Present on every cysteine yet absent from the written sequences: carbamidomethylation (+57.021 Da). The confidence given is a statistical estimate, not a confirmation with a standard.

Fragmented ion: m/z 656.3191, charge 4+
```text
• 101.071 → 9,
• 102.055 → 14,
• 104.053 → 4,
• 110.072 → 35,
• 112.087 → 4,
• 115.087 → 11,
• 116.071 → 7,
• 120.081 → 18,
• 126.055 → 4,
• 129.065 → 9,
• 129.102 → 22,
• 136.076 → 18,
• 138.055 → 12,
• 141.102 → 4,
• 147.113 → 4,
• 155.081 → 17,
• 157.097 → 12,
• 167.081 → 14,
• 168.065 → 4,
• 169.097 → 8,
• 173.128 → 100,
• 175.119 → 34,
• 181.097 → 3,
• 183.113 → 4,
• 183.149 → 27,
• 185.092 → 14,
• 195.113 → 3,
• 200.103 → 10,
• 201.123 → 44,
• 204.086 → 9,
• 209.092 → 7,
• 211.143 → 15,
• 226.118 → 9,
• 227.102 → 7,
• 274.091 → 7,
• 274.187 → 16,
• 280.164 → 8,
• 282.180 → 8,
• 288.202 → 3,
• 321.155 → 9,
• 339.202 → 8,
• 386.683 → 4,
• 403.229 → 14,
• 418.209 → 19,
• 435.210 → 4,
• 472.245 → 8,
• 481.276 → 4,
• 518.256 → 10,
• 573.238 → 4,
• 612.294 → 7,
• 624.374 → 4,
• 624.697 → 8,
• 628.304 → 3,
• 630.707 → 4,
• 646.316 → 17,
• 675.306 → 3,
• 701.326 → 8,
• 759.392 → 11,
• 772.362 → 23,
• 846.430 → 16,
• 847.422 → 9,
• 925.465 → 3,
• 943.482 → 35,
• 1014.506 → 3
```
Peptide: SLEPPPGS[Phospho]PGEAPLAGAAPSLQDEVR
Assignment confidence: 85%
Lower-ranked matches: -
Chemical formula: C110H177N30O42P
Calculated mass: 2621.2374 Da
Precursor mass error: +3.8 ppm
Share of listed intensity explained: 47%
Bonds covered: 9 of 25
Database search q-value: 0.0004
From protein: Coiled-coil domain-containing protein 88B (CCDC88B, A6NC98)
Protein's organism: Homo sapiens
Fragment annotation:
* 175.119 = y1
* 274.187 = y2
* 403.229 = y3
* 518.256 = y4
* 646.316 = y5
* 759.392 = y6
* 846.430 = y7
* 943.482 = y8
* 472.245 = y8++
* 201.123 = b2
* 628.304 = y5-H2O
* 925.465 = y8-H2O
* 183.113 = b2-H2O
* 173.128 = a2
* 200.103 = int. AGA
* 282.180 = int. APL
* 339.202 = int. PLAG
* 481.276 = int. PLAGAA
* 101.071 = Imm-Q
* 102.055 = Imm-E
* 112.087 = Imm-R-NH3

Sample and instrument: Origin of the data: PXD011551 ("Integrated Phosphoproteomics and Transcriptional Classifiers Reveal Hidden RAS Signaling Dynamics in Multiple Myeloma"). Taxon: Homo sapiens. Sample details: health: multiple myeloma; strain: MM.1S; extract: phosphopeptide enrichment (Fe3+-IMAC). Digest: trypsin. Which instrument and fragmentation? Q Exactive Plus and HCD.